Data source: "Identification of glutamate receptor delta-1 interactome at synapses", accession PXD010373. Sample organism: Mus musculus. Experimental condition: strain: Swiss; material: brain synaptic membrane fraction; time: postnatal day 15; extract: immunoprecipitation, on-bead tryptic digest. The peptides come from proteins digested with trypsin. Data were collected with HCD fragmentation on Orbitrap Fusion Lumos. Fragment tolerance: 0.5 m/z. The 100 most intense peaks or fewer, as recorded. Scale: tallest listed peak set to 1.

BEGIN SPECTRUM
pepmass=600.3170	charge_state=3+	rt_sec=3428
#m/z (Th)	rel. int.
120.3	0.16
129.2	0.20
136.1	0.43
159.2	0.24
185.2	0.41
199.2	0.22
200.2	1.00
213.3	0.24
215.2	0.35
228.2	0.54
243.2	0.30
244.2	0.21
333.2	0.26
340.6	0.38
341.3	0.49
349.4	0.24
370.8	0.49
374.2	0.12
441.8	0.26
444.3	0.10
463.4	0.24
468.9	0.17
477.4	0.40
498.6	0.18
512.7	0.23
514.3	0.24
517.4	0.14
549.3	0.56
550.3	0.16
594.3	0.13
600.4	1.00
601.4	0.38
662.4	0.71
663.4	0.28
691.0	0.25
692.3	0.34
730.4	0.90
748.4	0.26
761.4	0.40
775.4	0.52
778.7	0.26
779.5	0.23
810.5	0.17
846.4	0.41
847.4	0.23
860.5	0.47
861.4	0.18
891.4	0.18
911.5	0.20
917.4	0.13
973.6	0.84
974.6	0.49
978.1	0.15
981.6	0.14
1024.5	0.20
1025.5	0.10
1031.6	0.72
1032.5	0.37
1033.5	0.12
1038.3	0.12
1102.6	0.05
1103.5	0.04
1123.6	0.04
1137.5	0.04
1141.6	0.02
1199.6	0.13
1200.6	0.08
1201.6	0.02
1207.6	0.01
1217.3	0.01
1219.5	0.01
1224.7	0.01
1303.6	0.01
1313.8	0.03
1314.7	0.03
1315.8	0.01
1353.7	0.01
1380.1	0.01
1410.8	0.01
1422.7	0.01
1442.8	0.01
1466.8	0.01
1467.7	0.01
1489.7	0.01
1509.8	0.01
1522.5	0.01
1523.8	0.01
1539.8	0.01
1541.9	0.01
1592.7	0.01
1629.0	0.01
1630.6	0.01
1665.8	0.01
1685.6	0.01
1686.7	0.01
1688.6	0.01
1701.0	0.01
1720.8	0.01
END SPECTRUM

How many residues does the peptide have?
A total of 17 residues.

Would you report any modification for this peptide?
No, none.

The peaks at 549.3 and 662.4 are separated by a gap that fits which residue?
That is a gap of 113.1, so it matches leucine or isoleucine (L/I) (residue mass 113.1).

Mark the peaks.
| m/z | ion |
|---|---|
| 333.2 | y2+ |
| 549.3 | y4+ |
| 662.4 | y5+ |
| 775.4 | y6+ |
| 846.4 | y7+ |
| 917.4 | y8+ |
| 1031.6 | y10+ |
| 1102.6 | y11+ |
| 1199.6 | y12+ |
| 1313.8 | y13+ |
| 778.7 | y15++ |
| 243.2 | b2+ |
| 349.4 | b6++ |
| 441.8 | b9++ |
| 477.4 | b10++ |
| 1024.5 | b11+ |
| 512.7 | b11++ |
| 1137.5 | b12+ |
| 1466.8 | b15+ |
| 129.2 | y1-H2O+ |
| 444.3 | y3-H2O+ |
| 215.2 | a2+ |
| 594.3 | parent-H2O+++ |
| 159.2 | imm. W |
| 550.3 | y4+ isotope |
| 663.4 | y5+ isotope |
| 847.4 | y7+ isotope |
| 1025.5 | b11+ isotope |
| 1032.5 | y10+ isotope |
| 1103.5 | y11+ isotope |
| 1200.6 | y12+ isotope |
| 1467.7 | b15+ isotope |

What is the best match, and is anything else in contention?
LEDKNPAGGAALLSEWK
Estimated probability: 99%